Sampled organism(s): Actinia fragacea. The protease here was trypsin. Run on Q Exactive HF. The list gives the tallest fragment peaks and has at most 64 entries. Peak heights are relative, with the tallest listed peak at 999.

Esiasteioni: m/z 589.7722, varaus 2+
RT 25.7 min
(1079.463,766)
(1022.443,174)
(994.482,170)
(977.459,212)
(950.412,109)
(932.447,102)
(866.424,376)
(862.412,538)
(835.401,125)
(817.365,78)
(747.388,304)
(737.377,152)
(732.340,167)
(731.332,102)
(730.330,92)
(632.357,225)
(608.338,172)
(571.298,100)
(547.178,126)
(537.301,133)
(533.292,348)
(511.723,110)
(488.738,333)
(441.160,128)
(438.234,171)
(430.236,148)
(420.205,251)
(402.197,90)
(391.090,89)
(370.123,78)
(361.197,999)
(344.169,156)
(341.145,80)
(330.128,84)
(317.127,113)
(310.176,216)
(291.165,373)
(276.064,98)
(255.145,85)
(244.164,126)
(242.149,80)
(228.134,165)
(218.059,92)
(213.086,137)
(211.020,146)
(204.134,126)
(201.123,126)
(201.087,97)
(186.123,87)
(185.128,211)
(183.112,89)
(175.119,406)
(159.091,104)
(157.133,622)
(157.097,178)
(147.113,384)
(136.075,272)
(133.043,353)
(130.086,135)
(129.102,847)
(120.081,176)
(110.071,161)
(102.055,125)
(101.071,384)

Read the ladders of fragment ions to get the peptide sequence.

Charge 2+ and m/z 589.7722 put the neutral mass of the precursor at 1177.530 Da.

The y series is read from the C-terminus and starts from water plus a proton (19.018):
y1 147.113: +128.095 = K
y2 204.134: +57.021 = G
y3 291.165: +87.031 = S
y4 420.205: +129.040 = E
y5 533.292: +113.087 = L/I
y6 632.357: +99.065 = V
y7 747.388: +115.031 = D
y8 862.412: +115.024 = D
y9 1022.443: +160.031 = C(+57.02)
y10 1079.463: +57.020 = G
Delta (MH+ - last y): 99.07 = V

The b ladder begins at 1.007 (a proton) and is read from the N-terminus:
b(n) 157.097: +156.090 = a gap that fits R, or G + V (order open)
b(n) 317.127: +160.030 = C(+57.02)
b(n) 547.178: +230.051 = maybe D + D

Matched peptide: VGC(cam)DDVLESGK. Calculated mass: 1177.529 Da. These steps cannot tell L from I.

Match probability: 99%
Identified fragments: 147.113 -> y1, 204.134 -> y2, 291.165 -> y3, 420.205 -> y4, 533.292 -> y5, 632.357 -> y6, 747.388 -> y7, 862.412 -> y8, 1022.443 -> y9, 511.723 -> y9^2, 1079.463 -> y10, 157.097 -> b2, 317.127 -> b3, 547.178 -> b5, 130.086 -> y1-17, 186.123 -> y2-18, 402.197 -> y4-18, 129.102 -> a2, 330.128 -> internal DDV, 391.090 -> internal C(cam)DD, 102.055 -> immonium E, 133.043 -> immonium C(cam)
Probable co-eluting peptide: ALQEEAVQYK (2+), giving 185.128 -> b2, 310.176 -> y2, 438.234 -> y3, 537.301 -> y4, 608.338 -> y5, 737.377 -> y6, 866.424 -> y7, 994.482 -> y8